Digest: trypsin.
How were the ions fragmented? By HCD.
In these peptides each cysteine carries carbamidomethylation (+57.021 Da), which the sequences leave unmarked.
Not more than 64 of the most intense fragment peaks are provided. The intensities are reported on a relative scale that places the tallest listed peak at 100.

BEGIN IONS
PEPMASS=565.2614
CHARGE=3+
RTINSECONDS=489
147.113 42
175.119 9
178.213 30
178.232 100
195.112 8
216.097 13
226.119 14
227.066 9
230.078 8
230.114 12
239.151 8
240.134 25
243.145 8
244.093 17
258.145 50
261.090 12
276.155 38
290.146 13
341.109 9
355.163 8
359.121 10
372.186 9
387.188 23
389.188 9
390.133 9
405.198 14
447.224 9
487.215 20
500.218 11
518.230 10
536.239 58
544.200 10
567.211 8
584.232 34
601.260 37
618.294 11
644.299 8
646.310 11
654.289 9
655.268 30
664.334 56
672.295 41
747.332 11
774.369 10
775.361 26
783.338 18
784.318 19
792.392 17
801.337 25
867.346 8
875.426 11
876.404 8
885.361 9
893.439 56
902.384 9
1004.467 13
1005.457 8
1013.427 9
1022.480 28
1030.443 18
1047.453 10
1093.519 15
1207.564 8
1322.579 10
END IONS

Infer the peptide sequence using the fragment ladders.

With m/z 565.2614 and charge 3+, the precursor has a neutral mass of 1692.762 Da.

y ladder as read from the C-terminus, with water plus a proton (19.018) as the base:
y1 147.113: +128.095 = K
y2 276.155: +129.042 = E
y3 405.198: +129.043 = E
y4 536.239: +131.041 = M
y5 664.334: +128.095 = K
y6 792.392: +128.058 = Q
y7 893.439: +101.047 = T
y8 1022.480: +129.041 = E
y9 1093.519: +71.039 = A
y10 1207.564: +114.045 = N
y11 1322.579: +115.015 = D
The whole peptide (MH+) lies 371.19 above the last y ion, matching a gap, not read here

b series | from N-terminus | start H+ (1.007):
b2 243.145: +242.138 = maybe E + L/I, or K + N; order not shown
b3 372.186: +129.041 = E
b4 487.215: +115.029 = D
b5 601.260: +114.045 = N
b6 672.295: +71.035 = A
b7 801.337: +129.042 = E
b8 902.384: +101.047 = T
b9 1030.443: +128.059 = Q

Reading, N- to C-terminus: [242.138]EDNAETQKMEEK (unresolved stretches are given as masses).

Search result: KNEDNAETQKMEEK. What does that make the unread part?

KN weighs 242.138, for the gap of 242.138.
Peptide mass: 1692.762 Da (calculated).

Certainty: 99%
Peaks accounted for: 147.113 -> y1+; 216.097 -> internal NE-CO; 226.119 -> b2-NH3+; 230.078 -> internal DN; 230.114 -> internal TQ; 243.145 -> b2+; 244.093 -> internal NE; 258.145 -> y2-H2O+; 261.090 -> internal ME; 276.155 -> y2+; 341.109 -> internal NED-H2O; 355.163 -> b3-NH3+; 359.121 -> internal NED; 372.186 -> b3+; 387.188 -> y3-H2O+; 389.188 -> internal KME; 390.133 -> internal MEE; 405.198 -> y3+; 447.224 -> y7++; 487.215 -> b4+; 518.230 -> y4-H2O+; 536.239 -> y4+; 584.232 -> b5-NH3+; 601.260 -> b5+; 644.299 -> a6+; 654.289 -> b6-H2O+; 655.268 -> b6-NH3+; 664.334 -> y5+; 672.295 -> b6+; 775.361 -> y6-NH3+; 783.338 -> y13++; 784.318 -> b7-NH3+; 792.392 -> y6+; 801.337 -> b7+; 875.426 -> y7-H2O+; 885.361 -> b8-NH3+; 893.439 -> y7+; 902.384 -> b8+; 1004.467 -> y8-H2O+; 1005.457 -> y8-NH3+; 1022.480 -> y8+; 1030.443 -> b9+; 1093.519 -> y9+; 1207.564 -> y10+; 1322.579 -> y11+